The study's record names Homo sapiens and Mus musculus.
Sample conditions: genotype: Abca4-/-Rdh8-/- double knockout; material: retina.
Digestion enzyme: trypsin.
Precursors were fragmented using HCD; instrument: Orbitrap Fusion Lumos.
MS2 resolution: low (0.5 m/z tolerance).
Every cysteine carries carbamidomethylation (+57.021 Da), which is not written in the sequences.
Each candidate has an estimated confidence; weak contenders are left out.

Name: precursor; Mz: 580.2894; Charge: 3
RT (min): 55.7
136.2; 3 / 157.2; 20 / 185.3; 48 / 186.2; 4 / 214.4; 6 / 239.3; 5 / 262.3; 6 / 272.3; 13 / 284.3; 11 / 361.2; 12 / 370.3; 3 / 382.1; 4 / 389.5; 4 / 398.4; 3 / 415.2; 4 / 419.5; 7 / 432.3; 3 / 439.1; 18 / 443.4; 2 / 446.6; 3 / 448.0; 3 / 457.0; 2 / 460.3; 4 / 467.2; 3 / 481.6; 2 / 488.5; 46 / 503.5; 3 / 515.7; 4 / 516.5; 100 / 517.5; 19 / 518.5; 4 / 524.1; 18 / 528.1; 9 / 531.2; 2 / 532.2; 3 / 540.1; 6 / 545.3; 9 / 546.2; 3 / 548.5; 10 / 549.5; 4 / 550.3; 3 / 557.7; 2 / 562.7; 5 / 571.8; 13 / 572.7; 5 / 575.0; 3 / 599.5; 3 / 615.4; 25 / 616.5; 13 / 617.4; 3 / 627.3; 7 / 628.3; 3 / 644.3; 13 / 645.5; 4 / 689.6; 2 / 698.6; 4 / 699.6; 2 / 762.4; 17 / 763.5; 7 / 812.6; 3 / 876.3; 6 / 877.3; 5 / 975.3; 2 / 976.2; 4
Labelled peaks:
| m/z | ion |
|---|---|
| 488.5 | y9²⁺ |
| 516.5 | y10²⁺ +G |
| 443.4 | b5 |
| 439.1 | b9²⁺ |
| 524.1 | b11²⁺ +VA |
| 136.2 | immonium Y |
First choice: GGAKETYGIVAQAHAHE - tentative
Measured neutral mass: 1737.846 Da